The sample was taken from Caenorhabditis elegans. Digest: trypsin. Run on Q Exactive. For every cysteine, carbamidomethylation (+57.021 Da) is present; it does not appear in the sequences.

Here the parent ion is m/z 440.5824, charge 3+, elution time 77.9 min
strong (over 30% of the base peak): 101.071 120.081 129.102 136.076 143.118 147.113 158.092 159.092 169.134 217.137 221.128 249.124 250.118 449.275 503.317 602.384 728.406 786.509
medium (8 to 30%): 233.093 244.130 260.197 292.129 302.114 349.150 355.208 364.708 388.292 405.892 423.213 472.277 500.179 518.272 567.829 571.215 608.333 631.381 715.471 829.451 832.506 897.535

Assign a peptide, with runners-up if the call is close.
NAGYQALVDKLK
ID confidence: 0.99

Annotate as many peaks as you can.
147.113 -> y1, 260.197 -> y2, 388.292 -> y3, 503.317 -> y4, 602.384 -> y5, 715.471 -> y6, 786.509 -> y7, 567.829 -> y10^2+, 129.102 -> y1-H2O, 897.535 -> y8-NH3, 449.275 -> y8-NH3^2+, 158.092 -> a2, 292.129 -> int(AGY), 349.150 -> int(GYQ), 101.071 -> immonium Q, 136.076 -> immonium Y
Probably co-isolated: LMTFTPIYHAK, charge 3, m/z 441.24; its peaks: 355.208 -> y3, 518.272 -> y4, 728.406 -> y6, 829.451 -> y7